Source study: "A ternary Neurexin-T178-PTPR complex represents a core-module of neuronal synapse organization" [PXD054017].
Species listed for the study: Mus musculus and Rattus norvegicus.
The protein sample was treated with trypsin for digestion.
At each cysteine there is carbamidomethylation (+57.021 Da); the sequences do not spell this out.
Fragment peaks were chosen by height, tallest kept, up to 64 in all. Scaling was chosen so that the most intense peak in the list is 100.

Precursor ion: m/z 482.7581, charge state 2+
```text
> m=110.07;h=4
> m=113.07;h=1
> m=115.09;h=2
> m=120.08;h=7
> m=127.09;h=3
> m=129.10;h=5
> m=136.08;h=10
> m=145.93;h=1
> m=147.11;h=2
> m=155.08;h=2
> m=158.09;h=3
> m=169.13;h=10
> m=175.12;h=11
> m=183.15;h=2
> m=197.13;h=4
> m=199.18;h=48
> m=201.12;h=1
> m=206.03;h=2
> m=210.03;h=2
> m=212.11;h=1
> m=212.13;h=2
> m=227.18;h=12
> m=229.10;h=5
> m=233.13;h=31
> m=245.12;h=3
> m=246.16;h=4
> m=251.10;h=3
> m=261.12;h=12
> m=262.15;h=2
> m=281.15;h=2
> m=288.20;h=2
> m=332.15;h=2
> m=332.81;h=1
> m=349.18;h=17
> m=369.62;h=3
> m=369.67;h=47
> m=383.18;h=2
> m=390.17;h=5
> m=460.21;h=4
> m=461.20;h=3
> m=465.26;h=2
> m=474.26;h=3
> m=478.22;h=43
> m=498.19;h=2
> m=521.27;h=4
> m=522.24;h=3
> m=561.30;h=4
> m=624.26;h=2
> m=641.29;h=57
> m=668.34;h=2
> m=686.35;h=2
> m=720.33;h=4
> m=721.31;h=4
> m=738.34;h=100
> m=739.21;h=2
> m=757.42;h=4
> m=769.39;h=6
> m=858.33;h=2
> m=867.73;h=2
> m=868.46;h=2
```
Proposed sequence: ILPYESSR, 0.99
PTMs: none
Formula: C43H69N11O14
Monoisotopic mass: 963.5025 Da
Precursor error: -0.9 ppm
Intensity explained: 79%
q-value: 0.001
Observed mass: 963.502 Da
Assignments:
```text
> m=110.07;h=4 (none)
> m=113.07;h=1 (none)
> m=115.09;h=2 (none)
> m=120.08;h=7 (none)
> m=127.09;h=3 (none)
> m=129.10;h=5 (none)
> m=136.08;h=10 (imm Y)
> m=145.93;h=1 (none)
> m=147.11;h=2 (none)
> m=155.08;h=2 (none)
> m=158.09;h=3 (y1-NH3)
> m=169.13;h=10 (none)
> m=175.12;h=11 (y1)
> m=183.15;h=2 (none)
> m=197.13;h=4 (none)
> m=199.18;h=48 (a2)
> m=201.12;h=1 (none)
> m=206.03;h=2 (none)
> m=210.03;h=2 (none)
> m=212.11;h=1 (none)
> m=212.13;h=2 (none)
> m=227.18;h=12 (b2)
> m=229.10;h=5 (none)
> m=233.13;h=31 (PY-CO internal)
> m=245.12;h=3 (y2-NH3)
> m=246.16;h=4 (none)
> m=251.10;h=3 (none)
> m=261.12;h=12 (PY internal)
> m=262.15;h=2 (y2)
> m=281.15;h=2 (none)
> m=288.20;h=2 (none)
> m=332.15;h=2 (y3-NH3)
> m=332.81;h=1 (none)
> m=349.18;h=17 (y3)
> m=369.62;h=3 (none)
> m=369.67;h=47 (y6++)
> m=383.18;h=2 (none)
> m=390.17;h=5 (PYE internal)
> m=460.21;h=4 (y4-H2O)
> m=461.20;h=3 (y4-NH3)
> m=465.26;h=2 (none)
> m=474.26;h=3 (none)
> m=478.22;h=43 (y4)
> m=498.19;h=2 (none)
> m=521.27;h=4 (none)
> m=522.24;h=3 (none)
> m=561.30;h=4 (none)
> m=624.26;h=2 (y5-NH3)
> m=641.29;h=57 (y5)
> m=668.34;h=2 (none)
> m=686.35;h=2 (none)
> m=720.33;h=4 (y6-H2O)
> m=721.31;h=4 (y6-NH3)
> m=738.34;h=100 (y6)
> m=739.21;h=2 (none)
> m=757.42;h=4 (none)
> m=769.39;h=6 (none)
> m=858.33;h=2 (none)
> m=867.73;h=2 (none)
> m=868.46;h=2 (none)
```